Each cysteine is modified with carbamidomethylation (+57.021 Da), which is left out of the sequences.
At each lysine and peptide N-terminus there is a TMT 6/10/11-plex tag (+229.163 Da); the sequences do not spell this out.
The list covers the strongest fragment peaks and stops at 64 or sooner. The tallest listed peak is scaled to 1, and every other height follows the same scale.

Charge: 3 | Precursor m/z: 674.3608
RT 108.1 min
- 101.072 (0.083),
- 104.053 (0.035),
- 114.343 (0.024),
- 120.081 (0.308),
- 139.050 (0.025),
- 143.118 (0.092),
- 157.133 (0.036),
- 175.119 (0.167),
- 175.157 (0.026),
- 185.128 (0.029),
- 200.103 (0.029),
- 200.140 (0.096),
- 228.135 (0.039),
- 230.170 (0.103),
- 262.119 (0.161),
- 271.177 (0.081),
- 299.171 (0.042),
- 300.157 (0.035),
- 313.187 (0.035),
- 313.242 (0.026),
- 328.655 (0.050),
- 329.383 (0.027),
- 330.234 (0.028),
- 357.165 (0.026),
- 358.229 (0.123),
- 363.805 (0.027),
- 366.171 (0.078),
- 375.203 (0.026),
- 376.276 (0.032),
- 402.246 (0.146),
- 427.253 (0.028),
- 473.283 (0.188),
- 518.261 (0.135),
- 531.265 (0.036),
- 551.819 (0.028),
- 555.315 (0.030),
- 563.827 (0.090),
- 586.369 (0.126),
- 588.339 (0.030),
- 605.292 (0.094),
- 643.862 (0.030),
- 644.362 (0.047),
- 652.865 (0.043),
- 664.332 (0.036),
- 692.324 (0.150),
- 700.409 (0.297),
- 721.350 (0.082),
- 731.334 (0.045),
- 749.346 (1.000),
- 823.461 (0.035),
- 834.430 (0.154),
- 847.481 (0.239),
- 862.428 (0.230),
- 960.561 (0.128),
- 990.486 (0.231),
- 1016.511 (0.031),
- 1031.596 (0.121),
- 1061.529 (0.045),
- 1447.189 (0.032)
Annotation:
b5: 749.346
imm. F: 120.081
y7: 700.409
y8: 847.481
b7: 990.486
b6: 862.428
y5: 473.283
y1: 175.119
int. FN: 262.119
a6: 834.430
b4: 692.324
y4: 402.246
b2: 518.261
y9: 960.561
y6: 586.369
b1: 358.229
y10: 1031.596
tag ion: 230.170
int. NI-CO: 200.140
b3: 605.292
imm. Q: 101.072
a5: 721.350
y2-NH3: 271.177
b5-H2O: 731.334
b8: 1061.529
int. GLQ: 299.171
int. NI: 228.135
a4: 664.332
int. AL-CO: 157.133
int. LQA: 313.187
int. QA: 200.103
int. AL: 185.128
a1: 330.234
int. LFN: 375.203
Possible sequences:
#1 QCSSGLQALFNIAGGIR (confident)
Modified residues: only the fixed ones | Backbone bonds with an ion: 14 of 16 | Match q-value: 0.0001 | Source protein: 3-ketoacyl-CoA thiolase, peroxisomal (acaa1, Q6GQN6) | Precursor neutral mass: 2020.061 Da | Order not shown by the fragments: G14-I16

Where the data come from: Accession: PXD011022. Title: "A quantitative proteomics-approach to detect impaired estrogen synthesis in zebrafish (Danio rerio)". The sample under study is from Danio rerio. Sample details: material: liver; time: 21 days exposure. Digest: trypsin. Instrument | Q Exactive.